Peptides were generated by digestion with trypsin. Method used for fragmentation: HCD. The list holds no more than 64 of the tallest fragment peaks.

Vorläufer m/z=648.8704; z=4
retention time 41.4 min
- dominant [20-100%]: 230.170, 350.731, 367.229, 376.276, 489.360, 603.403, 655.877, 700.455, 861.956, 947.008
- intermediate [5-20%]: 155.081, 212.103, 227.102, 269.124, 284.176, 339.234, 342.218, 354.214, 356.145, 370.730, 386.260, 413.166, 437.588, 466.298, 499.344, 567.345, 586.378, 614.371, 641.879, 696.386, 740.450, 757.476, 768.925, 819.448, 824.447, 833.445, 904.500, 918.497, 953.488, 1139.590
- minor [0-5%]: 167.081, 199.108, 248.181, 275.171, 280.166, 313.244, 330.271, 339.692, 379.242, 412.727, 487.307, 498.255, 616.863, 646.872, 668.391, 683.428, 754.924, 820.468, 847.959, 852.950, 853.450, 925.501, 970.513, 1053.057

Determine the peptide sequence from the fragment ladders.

The neutral mass of the precursor (m/z 648.8704, 4+) is 2591.452 Da.

y ladder as read from the C-terminus, with water plus a proton (19.018) as the base:
y1 376.276: +357.258 = K(+229.16)
y2 489.360: +113.084 = L/I
y3 603.403: +114.043 = N
y4 700.455: +97.052 = P
y5 757.476: +57.021 = G
Step from the last y ion to MH+: 1834.98 = unidentified residues

Stepping through the b ions from the N-terminus, beginning from a proton (1.007):
b1 367.229: +366.222 = H with the terminal +229.16
b2 466.298: +99.069 = V
b3 567.345: +101.047 = T
b4 696.386: +129.041 = E
b5 824.447: +128.061 = Q
b6 953.488: +129.041 = E

b 953.488 plus y 757.476 differs from the neutral mass plus two protons by 882.50 = unidentified residues

Putting the steps together: (+229.16)-HVTEQE[gap 882.50]GPNLK(+229.16). This is not a full sequence. L is written for L/I.

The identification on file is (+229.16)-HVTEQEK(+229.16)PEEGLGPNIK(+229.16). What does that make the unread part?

882.50: K(+229.16)PEEGL, 882.501 by calculation
Whole peptide: calculated 2591.453 Da, measured 2591.452.

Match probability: 99%
Fragment annotation: 155.081 (int. GP), 199.108 (int. PE-CO), 212.103 (int. PN), 227.102 (int. PE), 230.170 (cleaved tag), 269.124 (int. GPN), 275.171 (b3-H2O^2), 284.176 (b3^2), 339.234 (a1), 339.692 (b4-H2O^2), 342.218 (y4-NH3^2), 350.731 (y4^2), 356.145 (int. PEE), 367.229 (b1), 370.730 (y5-NH3^2), 376.276 (y1), 379.242 (y5^2), 412.727 (b5^2), 413.166 (int. PEEG), 437.588 (b7^3), 466.298 (b2), 487.307 (int. EK(+229.16)), 489.360 (y2), 567.345 (b3), 586.378 (y3-NH3), 603.403 (y3), 646.872 (b7-H2O^2), 655.877 (b7^2), 668.391 (a4), 683.428 (y4-NH3), 696.386 (b4), 700.455 (y4), 740.450 (y5-NH3), 757.476 (y5), 768.925 (b9^2), 824.447 (b5), 833.445 (b10^2), 852.950 (b11-H2O^2), 853.450 (b11-NH3^2), 861.956 (b11^2), 918.497 (b12^2), 947.008 (b13^2), 953.488 (b6)